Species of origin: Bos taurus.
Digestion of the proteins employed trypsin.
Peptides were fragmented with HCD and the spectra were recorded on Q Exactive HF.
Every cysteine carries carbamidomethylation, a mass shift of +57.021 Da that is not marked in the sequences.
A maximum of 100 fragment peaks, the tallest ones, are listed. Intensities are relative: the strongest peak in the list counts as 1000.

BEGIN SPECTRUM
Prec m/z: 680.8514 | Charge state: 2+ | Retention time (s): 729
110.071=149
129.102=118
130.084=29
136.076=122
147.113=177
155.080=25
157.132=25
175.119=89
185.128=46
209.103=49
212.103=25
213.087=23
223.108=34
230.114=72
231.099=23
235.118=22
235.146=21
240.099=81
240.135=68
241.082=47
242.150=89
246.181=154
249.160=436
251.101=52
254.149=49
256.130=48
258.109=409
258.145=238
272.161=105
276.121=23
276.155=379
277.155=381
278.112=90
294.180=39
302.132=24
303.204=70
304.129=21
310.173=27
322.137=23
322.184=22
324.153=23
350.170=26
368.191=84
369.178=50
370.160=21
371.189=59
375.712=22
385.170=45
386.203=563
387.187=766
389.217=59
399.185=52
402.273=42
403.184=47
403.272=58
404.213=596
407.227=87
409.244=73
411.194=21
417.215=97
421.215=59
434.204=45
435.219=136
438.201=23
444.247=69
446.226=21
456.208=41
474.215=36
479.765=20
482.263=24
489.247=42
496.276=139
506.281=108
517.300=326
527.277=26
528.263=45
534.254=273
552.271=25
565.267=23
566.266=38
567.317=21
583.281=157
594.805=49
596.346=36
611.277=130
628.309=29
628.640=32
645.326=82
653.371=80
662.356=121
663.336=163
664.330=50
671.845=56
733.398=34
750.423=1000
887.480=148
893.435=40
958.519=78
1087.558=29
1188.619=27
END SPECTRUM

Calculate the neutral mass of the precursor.
1359.688 Da, where the mass equals 2 times (m/z − 1.00728).

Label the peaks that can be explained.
[(175.12, "y1 +R"), (596.35, "y6"), (653.37, "y7 +G"), (750.42, "y8 +P"), (375.71, "y8(2+)"), (887.48, "y9 +H"), (444.25, "y9(2+)"), (958.52, "y10 +A"), (479.77, "y10(2+)"), (1087.56, "y11 +E"), (1188.62, "y12 +T"), (594.81, "y12(2+)"), (645.33, "y13(2+) +T"), (403.18, "b4"), (474.22, "b5 +A"), (611.28, "b6 +H"), (482.26, "y5-NH3"), (733.40, "y8-NH3"), (155.08, "b2-H2O"), (256.13, "b3-H2O"), (385.17, "b4-H2O"), (456.21, "b5-H2O"), (446.23, "a5"), (583.28, "a6"), (671.85, "p-H2O(2+)"), (212.10, "int GPG"), (302.13, "int TEA"), (110.07, "imm H")]

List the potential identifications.
ATTEAHPGPGIGPR
Estimated confidence: almost certain